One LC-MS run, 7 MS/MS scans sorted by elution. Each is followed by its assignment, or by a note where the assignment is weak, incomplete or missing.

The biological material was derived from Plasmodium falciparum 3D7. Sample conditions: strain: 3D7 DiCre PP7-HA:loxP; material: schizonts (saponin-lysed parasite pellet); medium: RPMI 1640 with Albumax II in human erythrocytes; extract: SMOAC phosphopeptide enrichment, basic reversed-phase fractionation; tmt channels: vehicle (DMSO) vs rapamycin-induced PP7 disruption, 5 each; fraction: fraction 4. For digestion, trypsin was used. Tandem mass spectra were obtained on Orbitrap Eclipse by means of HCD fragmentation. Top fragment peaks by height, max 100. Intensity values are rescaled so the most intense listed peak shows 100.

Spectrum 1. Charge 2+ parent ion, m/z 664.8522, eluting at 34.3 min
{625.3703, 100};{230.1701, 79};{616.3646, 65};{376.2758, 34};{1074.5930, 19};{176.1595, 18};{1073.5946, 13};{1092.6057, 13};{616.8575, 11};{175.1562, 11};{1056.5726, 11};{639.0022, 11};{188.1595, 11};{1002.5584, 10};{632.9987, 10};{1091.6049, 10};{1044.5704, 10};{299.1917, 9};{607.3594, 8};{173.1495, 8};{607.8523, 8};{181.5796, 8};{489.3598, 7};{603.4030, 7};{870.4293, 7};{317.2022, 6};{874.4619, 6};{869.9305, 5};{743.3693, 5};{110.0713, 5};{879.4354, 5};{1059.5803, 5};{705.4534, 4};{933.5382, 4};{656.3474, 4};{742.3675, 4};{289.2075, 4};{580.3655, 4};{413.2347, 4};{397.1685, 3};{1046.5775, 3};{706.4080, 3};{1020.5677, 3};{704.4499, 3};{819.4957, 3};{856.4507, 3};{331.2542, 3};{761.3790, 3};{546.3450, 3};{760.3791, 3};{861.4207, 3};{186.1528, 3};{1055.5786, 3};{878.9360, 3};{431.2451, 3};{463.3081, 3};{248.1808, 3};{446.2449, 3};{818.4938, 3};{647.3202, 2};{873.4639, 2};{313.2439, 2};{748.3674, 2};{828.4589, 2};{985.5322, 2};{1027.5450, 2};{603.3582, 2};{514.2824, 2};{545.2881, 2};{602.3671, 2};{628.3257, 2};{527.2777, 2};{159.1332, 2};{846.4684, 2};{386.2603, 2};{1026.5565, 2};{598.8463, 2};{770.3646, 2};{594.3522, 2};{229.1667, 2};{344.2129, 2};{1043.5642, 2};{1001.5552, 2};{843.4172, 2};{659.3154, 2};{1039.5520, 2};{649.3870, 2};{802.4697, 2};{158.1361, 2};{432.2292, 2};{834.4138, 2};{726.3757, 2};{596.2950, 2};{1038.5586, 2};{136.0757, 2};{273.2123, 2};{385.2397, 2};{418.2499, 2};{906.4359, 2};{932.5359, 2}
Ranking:
- [+229.1629]-S[+79.9663]NNTNIK[+229.1629] - high
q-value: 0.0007
Neutral mass: 1327.690 Da
Stretches of unproven order: none
Marked peaks: 230.1701 = whole tag; 344.2129 = y4-NH3++; 376.2758 = y1+; 397.1685 = b1+; 413.2347 = b2-H3PO4+; 489.3598 = y2+; 527.2777 = b3-H3PO4+; 603.4030 = y3+; 628.3257 = b4-H3PO4+; 704.4499 = y4+; 742.3675 = b5-H3PO4+; 818.4938 = y5+; 932.5359 = y6+

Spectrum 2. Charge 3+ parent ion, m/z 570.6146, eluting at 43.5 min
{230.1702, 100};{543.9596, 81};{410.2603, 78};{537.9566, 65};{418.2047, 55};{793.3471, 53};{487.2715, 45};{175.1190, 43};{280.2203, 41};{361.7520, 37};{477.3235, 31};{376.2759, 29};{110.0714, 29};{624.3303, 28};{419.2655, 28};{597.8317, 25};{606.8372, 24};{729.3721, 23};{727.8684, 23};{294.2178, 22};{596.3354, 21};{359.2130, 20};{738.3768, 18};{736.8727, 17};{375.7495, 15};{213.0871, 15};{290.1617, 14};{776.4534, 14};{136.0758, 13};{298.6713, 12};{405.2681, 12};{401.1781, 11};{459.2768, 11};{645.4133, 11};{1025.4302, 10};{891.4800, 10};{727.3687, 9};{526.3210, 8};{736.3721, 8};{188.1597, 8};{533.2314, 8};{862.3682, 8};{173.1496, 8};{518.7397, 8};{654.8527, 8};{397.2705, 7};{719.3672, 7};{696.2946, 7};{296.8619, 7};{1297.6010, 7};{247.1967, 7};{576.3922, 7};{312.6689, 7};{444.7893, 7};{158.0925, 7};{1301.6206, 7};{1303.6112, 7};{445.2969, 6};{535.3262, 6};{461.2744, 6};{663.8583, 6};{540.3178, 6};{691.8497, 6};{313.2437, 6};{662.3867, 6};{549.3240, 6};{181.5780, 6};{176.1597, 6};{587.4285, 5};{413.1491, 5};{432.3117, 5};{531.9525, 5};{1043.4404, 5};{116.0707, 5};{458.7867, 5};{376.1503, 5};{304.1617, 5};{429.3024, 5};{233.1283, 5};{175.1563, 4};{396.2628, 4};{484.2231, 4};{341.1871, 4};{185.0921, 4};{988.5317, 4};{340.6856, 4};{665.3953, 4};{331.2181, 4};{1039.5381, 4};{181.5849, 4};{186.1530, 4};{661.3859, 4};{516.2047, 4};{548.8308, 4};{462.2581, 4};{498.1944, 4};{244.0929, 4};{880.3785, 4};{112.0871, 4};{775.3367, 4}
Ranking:
- [+229.1629]-K[+229.1629]YS[+79.9663]PYDNER - very high
Neutral mass: 1708.822 Da
Stretches of unproven order: none
Marked peaks: 112.0871 = imm. R-NH3; 136.0758 = imm. Y; 158.0925 = y1-NH3+; 175.1190 = y1+; 230.1702 = whole tag; 294.2178 = b1++; 304.1617 = y2+; 375.7495 = b2++; 376.1503 = int. PYD; 401.1781 = y3-NH3+; 410.2603 = b3-H3PO4++; 418.2047 = y3+; 458.7867 = b4-H3PO4++; 516.2047 = y4-NH3+; 533.2314 = y4+; 537.9566 = parent-H3PO4+++; 540.3178 = b5-H3PO4++; 587.4285 = b1+; 597.8317 = b6-H3PO4++; 654.8527 = b7-H3PO4++; 696.2946 = y5+; 775.3367 = y6-H2O+; 793.3471 = y6+; 862.3682 = y7-H3PO4+; 1025.4302 = y8-H3PO4+

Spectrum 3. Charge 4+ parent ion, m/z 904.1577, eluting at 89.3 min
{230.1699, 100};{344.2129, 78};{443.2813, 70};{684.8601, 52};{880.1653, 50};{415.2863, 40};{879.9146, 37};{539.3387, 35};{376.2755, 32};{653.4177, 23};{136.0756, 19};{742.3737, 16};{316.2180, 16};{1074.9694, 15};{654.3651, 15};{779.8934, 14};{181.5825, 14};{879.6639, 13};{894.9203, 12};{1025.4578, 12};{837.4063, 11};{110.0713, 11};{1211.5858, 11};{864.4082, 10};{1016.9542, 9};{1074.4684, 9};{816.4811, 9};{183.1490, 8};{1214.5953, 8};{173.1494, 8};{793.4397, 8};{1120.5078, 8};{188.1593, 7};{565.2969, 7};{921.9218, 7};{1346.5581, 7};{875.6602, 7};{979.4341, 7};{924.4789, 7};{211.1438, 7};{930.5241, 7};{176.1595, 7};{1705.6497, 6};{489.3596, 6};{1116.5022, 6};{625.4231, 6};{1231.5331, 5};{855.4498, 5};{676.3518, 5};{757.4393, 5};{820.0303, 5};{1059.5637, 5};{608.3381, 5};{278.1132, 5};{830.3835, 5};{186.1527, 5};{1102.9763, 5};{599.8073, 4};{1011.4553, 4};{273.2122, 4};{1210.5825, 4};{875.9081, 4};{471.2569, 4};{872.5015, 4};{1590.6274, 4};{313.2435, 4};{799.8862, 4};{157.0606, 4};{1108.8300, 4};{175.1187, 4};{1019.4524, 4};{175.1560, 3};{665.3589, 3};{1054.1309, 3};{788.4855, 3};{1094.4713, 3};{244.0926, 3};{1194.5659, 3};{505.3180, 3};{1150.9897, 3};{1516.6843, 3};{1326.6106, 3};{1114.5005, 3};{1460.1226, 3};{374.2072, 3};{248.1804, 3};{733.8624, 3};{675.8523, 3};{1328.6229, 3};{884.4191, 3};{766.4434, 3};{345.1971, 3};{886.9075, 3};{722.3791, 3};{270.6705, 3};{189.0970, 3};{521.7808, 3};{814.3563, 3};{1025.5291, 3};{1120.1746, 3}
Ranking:
- [+229.1629]-NVPLYNERNNDDDEDDGIS[+79.9663]STMRDYK[+229.1629] - high
- [+229.1629]-NVPLYNERNNDDDEDDGISS[+79.9663]TMRDYK[+229.1629] - very low
These differ only in where the modification sits.
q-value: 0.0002
Neutral mass: 3612.602 Da
Stretches of unproven order: P3-L4, E14-D15, I18-S19, M22-R23
Marked peaks, taking the likeliest candidate: 136.0756 = imm. Y; 183.1490 = int. PL-CO; 211.1438 = int. PL; 230.1699 = whole tag; 244.0926 = int. NE; 278.1132 = int. YN; 316.2180 = a1+; 344.2129 = b1+; 374.2072 = int. PLY; 376.2755 = y1+; 415.2863 = a2+; 443.2813 = b2+; 471.2569 = y5++; 521.7808 = y6++; 539.3387 = y2+; 565.2969 = y7++; 599.8073 = y8-H3PO4++; 608.3381 = b8++; 625.4231 = a4+; 653.4177 = b4+; 654.3651 = y3+; 665.3589 = b9++; 684.8601 = y10-H3PO4++; 722.3791 = b10++; 742.3737 = y11-H3PO4++; 779.8934 = b11++; 788.4855 = a5+; 793.4397 = y4-NH3+; 799.8862 = y12-H3PO4++; 816.4811 = b5+; 837.4063 = b12++; 864.4082 = y13-H3PO4++; 879.6639 = parent-H3PO4++++; 879.9146 = parent-H3PO4++++ isotope; 880.1653 = parent-H3PO4++++ 2nd isotope; 894.9203 = b13++; 921.9218 = y14-H3PO4++; 924.4789 = y5-NH3+; 930.5241 = b6+; 979.4341 = y15-H3PO4++; 1016.9542 = b15++; 1025.5291 = y6-NH3+; 1059.5637 = b7+; 1074.4684 = b16++; 1074.9694 = b16++ isotope; 1094.4713 = b17-NH3++; 1102.9763 = b17++

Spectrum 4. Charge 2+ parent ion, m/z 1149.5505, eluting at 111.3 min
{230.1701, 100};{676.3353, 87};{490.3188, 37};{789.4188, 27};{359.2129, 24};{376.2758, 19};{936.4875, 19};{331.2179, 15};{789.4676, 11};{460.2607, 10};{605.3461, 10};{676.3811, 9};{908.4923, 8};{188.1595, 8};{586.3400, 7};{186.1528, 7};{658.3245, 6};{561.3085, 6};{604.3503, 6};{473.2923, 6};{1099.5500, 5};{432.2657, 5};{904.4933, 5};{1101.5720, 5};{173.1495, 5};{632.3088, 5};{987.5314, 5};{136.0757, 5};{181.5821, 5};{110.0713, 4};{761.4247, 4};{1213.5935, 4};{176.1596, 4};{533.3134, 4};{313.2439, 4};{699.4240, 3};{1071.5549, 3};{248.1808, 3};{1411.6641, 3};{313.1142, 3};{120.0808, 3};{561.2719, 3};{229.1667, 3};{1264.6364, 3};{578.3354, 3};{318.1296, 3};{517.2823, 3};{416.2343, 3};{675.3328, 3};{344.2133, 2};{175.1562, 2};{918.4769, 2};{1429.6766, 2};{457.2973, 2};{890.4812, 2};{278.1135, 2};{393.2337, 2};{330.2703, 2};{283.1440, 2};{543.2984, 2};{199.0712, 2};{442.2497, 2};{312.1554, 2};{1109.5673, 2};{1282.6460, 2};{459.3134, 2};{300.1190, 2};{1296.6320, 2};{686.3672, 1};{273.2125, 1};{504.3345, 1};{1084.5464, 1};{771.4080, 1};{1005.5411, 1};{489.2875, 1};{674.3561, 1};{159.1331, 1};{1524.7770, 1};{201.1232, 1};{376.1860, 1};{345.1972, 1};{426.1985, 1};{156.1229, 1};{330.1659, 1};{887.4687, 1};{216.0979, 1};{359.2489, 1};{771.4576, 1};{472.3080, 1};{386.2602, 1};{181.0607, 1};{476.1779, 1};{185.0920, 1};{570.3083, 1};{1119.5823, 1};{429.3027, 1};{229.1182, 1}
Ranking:
- [+229.1629]-ETTDLFYNT[+79.9663]DLADNK[+229.1629] - very high
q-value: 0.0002
Neutral mass: 2297.086 Da
Stretches of unproven order: none
Marked peaks: 120.0808 = imm. F; 136.0757 = imm. Y; 201.1232 = int. DL-CO; 229.1182 = int. DL; 230.1701 = whole tag; 278.1135 = int. YN; 300.1190 = int. TTD-H2O; 312.1554 = int. TDL-H2O; 318.1296 = int. TTD; 330.1659 = int. TDL; 331.2179 = a1+; 359.2129 = b1+; 359.2489 = y1-NH3+; 376.1860 = int. DLF; 376.2758 = y1+; 432.2657 = a2+; 442.2497 = b2-H2O+; 460.2607 = b2+; 472.3080 = y2-H2O+; 473.2923 = y2-NH3+; 490.3188 = y2+; 533.3134 = a3+; 543.2984 = b3-H2O+; 561.3085 = b3+; 605.3461 = y3+; 658.3245 = b4-H2O+; 676.3353 = b4+; 676.3811 = y4+; 761.4247 = a5+; 771.4080 = b5-H2O+; 771.4576 = y5-H2O+; 789.4188 = b5+; 789.4676 = y5+; 887.4687 = y6-NH3+; 904.4933 = y6+; 908.4923 = a6+; 918.4769 = b6-H2O+; 936.4875 = b6+; 987.5314 = y7-H3PO4+; 1071.5549 = a7+; 1099.5500 = b7+; 1101.5720 = y8-H3PO4+; 1213.5935 = b8+; 1264.6364 = y9-H3PO4+; 1296.6320 = b9-H3PO4+; 1411.6641 = b10-H3PO4+; 1524.7770 = y11-H3PO4+

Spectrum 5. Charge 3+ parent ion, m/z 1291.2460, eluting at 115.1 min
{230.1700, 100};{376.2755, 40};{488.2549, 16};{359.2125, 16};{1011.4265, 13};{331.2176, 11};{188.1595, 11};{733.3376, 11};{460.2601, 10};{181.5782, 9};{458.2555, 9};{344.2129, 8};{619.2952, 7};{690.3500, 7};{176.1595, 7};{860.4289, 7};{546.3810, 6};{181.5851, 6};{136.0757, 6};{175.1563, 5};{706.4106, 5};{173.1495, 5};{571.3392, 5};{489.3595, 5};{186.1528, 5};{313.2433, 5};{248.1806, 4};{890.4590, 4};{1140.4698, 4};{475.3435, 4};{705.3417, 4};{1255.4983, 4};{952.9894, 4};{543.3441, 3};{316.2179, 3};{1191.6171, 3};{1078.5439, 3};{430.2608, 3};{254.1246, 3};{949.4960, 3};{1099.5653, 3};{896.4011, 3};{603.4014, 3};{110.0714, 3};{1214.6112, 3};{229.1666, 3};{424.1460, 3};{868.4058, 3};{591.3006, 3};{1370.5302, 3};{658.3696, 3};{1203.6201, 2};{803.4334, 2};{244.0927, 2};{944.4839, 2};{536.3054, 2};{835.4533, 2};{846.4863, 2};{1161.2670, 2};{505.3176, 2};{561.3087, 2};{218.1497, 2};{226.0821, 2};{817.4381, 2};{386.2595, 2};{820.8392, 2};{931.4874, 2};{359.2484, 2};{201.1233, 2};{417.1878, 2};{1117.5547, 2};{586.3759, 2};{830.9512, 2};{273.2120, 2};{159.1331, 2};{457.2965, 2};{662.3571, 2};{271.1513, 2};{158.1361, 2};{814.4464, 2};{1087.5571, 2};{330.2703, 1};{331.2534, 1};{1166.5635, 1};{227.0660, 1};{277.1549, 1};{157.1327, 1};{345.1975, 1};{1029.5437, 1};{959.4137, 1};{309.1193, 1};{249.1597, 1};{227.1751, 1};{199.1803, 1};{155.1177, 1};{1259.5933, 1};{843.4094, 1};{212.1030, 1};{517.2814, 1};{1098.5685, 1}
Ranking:
- [+229.1629]-EEMNYDENDNRYILLES[+79.9663]QDIENEC[+57.0215]GLK[+229.1629] - low
- [+229.1629]-EEMNYDENDNRY[+79.9663]ILLESQDIENEC[+57.0215]GLK[+229.1629] - low
These differ only in where the modification sits.
Neutral mass: 3870.716 Da
Marked peaks, taking the likeliest candidate: 136.0757 = imm. Y; 230.1700 = whole tag; 331.2176 = a1+; 345.1975 = y4-NH3++; 359.2125 = b1+; 359.2484 = y1-NH3+; 376.2755 = y1+; 460.2601 = a2+; 488.2549 = b2+; 489.3595 = y2+; 546.3810 = y3+; 591.3006 = a3+; 619.2952 = b3+; 705.3417 = a4+; 706.4106 = y4+; 733.3376 = b4+; 817.4381 = y5-H2O+; 835.4533 = y5+; 868.4058 = a5+; 896.4011 = b5+; 931.4874 = y6-H2O+; 949.4960 = y6+; 1011.4265 = b6+; 1078.5439 = y7+; 1140.4698 = b7+; 1191.6171 = y8+

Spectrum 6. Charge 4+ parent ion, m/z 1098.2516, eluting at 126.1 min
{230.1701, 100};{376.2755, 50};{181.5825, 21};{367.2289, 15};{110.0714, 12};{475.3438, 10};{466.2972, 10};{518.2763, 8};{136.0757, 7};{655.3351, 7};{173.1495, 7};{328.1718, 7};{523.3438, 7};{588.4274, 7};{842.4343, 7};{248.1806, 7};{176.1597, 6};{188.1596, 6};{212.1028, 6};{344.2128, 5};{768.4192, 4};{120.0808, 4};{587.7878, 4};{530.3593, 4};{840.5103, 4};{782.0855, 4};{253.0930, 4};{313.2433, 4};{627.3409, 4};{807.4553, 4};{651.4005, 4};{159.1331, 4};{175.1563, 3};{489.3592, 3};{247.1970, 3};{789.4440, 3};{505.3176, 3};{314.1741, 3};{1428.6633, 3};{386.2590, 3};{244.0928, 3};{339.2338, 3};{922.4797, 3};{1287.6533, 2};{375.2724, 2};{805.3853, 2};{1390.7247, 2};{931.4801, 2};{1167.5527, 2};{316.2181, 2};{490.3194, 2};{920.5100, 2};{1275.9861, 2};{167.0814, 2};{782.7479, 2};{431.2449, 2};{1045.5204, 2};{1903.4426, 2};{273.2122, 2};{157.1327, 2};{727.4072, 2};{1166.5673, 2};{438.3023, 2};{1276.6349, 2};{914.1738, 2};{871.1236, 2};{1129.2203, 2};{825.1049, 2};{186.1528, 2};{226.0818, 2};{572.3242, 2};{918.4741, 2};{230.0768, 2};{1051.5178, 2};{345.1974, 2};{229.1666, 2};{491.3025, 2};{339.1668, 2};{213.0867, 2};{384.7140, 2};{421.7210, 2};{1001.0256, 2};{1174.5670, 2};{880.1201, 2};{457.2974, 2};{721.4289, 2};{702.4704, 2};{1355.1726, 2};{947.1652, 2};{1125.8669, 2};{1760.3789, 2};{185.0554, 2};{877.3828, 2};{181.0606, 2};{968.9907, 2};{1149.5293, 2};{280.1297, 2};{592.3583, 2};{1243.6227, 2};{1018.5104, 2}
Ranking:
- [+229.1629]-NSSHLYNEIVK[+229.1629]EGEYDNDDSPNFDEDS[+79.9663]SQFK[+229.1629] - low
- [+229.1629]-NSSHLYNEIVK[+229.1629]EGEYDNDDSPNFDEDSS[+79.9663]QFK[+229.1629] - low
- [+229.1629]-NSSHLYNEIVK[+229.1629]EGEYDNDDS[+79.9663]PNFDEDSSQFK[+229.1629] - very low
These differ only in where the modification sits.
Neutral mass: 4388.977 Da
Marked peaks, taking the likeliest candidate: 110.0714 = imm. H; 120.0808 = imm. F; 136.0757 = imm. Y; 230.1701 = whole tag; 316.2181 = a1+; 328.1718 = b4++; 344.2128 = b1+; 376.2755 = y1+; 384.7140 = b5++; 431.2449 = b2+; 518.2763 = b3+; 523.3438 = y2+; 587.7878 = b8++; 627.3409 = a4+; 651.4005 = y3+; 655.3351 = b4+; 768.4192 = b5+; 807.4553 = y5-H3PO4+; 922.4797 = y6-H3PO4+; 931.4801 = b6+; 1045.5204 = b7+; 1051.5178 = y7-H3PO4+; 1174.5670 = b8+; 1287.6533 = b9+

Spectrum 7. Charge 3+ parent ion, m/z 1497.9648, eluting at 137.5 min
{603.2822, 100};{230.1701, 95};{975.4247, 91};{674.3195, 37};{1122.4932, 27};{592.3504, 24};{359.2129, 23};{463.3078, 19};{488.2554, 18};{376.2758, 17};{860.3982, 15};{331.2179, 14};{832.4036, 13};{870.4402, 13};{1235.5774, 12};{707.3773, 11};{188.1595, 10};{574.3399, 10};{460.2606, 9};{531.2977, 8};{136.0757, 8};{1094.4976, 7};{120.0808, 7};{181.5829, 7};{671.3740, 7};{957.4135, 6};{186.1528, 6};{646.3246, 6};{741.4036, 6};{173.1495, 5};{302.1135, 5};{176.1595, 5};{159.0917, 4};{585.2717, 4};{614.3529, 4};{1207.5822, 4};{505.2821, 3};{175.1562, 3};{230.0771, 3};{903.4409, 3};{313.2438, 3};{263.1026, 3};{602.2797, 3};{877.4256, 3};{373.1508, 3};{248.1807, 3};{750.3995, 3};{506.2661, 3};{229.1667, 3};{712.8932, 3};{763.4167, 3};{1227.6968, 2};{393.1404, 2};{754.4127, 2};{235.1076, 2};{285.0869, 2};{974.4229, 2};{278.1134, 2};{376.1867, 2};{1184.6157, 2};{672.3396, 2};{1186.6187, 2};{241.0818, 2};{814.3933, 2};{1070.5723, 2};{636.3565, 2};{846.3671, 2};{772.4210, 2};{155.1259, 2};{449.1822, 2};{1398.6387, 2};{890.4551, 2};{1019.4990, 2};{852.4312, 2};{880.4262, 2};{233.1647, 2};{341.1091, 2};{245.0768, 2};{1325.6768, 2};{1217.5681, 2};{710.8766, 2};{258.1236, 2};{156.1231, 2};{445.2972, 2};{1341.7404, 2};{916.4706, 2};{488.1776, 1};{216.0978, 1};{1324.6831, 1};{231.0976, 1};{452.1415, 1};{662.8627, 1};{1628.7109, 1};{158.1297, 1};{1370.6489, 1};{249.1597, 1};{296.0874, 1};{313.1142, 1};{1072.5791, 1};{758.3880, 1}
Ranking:
- [+229.1629]-EEDAWDFLYNDNTEEDNQES[+79.9663]DTT[+79.9663]NK[+229.1629]YDESK[+229.1629] - low
- [+229.1629]-EEDAWDFLYNDNT[+79.9663]EEDNQESDTT[+79.9663]NK[+229.1629]YDESK[+229.1629] - very low
- [+229.1629]-EEDAWDFLYNDNTEEDNQES[+79.9663]DT[+79.9663]TNK[+229.1629]YDESK[+229.1629] - very low
- [+229.1629]-EEDAWDFLYNDNT[+79.9663]EEDNQES[+79.9663]DTTNK[+229.1629]YDESK[+229.1629] - very low
These differ only in where the modification sits.
Neutral mass: 4490.873 Da
Marked peaks, taking the likeliest candidate: 120.0808 = imm. F; 136.0757 = imm. Y; 159.0917 = imm. W; 216.0978 = int. NT; 230.0771 = int. ND; 230.1701 = whole tag; 231.0976 = int. TE; 235.1076 = int. DF-CO; 245.0768 = int. ED; 258.1236 = int. AW; 263.1026 = int. DF; 278.1134 = int. YN; 302.1135 = int. WD; 331.2179 = a1+; 359.2129 = b1+; 373.1508 = int. DAW; 376.1867 = int. DFL; 376.2758 = y1+; 393.1404 = int. YND; 445.2972 = y2-H2O+; 449.1822 = int. WDF; 460.2606 = a2+; 463.3078 = y2+; 488.1776 = int. DAWD; 488.2554 = b2+; 574.3399 = y3-H2O+; 585.2717 = b3-H2O+; 592.3504 = y3+; 603.2822 = b3+; 614.3529 = y6++; 636.3565 = int. K[+229.1629]YD; 646.3246 = a4+; 662.8627 = y7-NH3++; 671.3740 = y7++; 674.3195 = b4+; 707.3773 = y4+; 712.8932 = y8-H3PO4++; 750.3995 = int. NK[+229.1629]YD; 763.4167 = y9-H3PO4++; 832.4036 = a5+; 852.4312 = y5-H2O+; 860.3982 = b5+; 870.4402 = y5+; 957.4135 = b6-H2O+; 975.4247 = b6+; 1094.4976 = a7+; 1122.4932 = b7+; 1207.5822 = a8+; 1217.5681 = b8-H2O+; 1227.6968 = y6+; 1235.5774 = b8+; 1341.7404 = y7+; 1370.6489 = a9+; 1398.6387 = b9+